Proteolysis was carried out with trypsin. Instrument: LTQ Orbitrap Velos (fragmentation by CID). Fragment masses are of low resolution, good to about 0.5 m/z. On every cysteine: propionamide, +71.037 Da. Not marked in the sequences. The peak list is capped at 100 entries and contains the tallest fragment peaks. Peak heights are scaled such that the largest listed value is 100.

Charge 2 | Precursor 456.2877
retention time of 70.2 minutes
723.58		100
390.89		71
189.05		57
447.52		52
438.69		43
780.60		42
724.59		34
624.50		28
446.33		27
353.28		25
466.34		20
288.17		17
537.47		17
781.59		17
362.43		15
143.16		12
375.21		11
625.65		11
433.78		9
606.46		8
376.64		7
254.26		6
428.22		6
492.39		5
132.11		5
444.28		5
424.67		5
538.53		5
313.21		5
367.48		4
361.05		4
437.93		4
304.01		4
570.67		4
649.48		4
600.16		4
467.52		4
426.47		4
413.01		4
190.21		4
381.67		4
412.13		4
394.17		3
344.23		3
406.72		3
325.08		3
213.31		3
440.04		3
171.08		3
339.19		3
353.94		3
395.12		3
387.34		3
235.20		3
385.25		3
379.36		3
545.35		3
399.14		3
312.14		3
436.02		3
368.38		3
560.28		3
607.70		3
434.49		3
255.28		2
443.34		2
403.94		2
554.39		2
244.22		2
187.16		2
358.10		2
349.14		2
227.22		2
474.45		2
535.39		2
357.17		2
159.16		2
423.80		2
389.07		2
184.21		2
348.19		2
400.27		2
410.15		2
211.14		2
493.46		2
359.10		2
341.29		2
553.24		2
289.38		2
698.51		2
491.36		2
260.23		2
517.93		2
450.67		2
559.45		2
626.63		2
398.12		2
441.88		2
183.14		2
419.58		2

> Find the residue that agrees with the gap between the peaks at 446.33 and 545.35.
The two peaks differ by 99.02; this matches valine (V), residue mass 99.07.

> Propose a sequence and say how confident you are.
{"RPLVASVGL": "99%"}

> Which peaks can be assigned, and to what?
| m/z | ion |
|---|---|
| 132.11 | y1 |
| 189.05 | y2 |
| 288.17 | y3 |
| 375.21 | y4 |
| 446.33 | y5 |
| 545.35 | y6 |
| 254.26 | b2 |
| 466.34 | b4 |
| 537.47 | b5 |
| 624.50 | b6 |
| 723.58 | b7 |
| 362.43 | b7 2+ |
| 780.60 | b8 |
| 390.89 | b8 2+ |
| 606.46 | b6-H2O |
| 447.52 | prec-H2O 2+ |
| 467.52 | b4 M+1 |
| 538.53 | b5 M+1 |
| 625.65 | b6 M+1 |
| 724.59 | b7 M+1 |
| 781.59 | b8 M+1 |

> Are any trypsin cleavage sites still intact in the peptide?
Zero.

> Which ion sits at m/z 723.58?
m/z 723.58 is due to b7, that is, the first 7 residues (RPLVASV), charge 1+.

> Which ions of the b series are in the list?
b2, b4, b5, b6, b7 and b8.